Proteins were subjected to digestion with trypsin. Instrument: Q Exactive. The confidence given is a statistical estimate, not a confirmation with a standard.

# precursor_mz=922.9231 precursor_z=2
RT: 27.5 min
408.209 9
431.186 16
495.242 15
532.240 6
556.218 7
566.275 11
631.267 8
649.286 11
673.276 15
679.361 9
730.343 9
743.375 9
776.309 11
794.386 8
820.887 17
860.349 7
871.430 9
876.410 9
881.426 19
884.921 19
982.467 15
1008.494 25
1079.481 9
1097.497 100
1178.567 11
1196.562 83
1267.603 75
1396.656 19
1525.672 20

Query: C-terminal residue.
Lysine [K].

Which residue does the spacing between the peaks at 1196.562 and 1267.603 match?
Peak-to-peak difference 71.041; matches alanine (A), residue mass 71.037.

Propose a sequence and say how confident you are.
1. AFTEEAVDTSDLASSSSK, probability 99%

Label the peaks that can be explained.
408.209 y4
495.242 y5
566.275 y6
679.361 y7
794.386 y8
881.426 y9
982.467 y10
1097.497 y11
1196.562 y12
1267.603 y13
1396.656 y14
1525.672 y15
649.286 b6
1079.481 y11-H2O
1178.567 y12-H2O
431.186 b4-H2O
631.267 b6-H2O
730.343 b7-H2O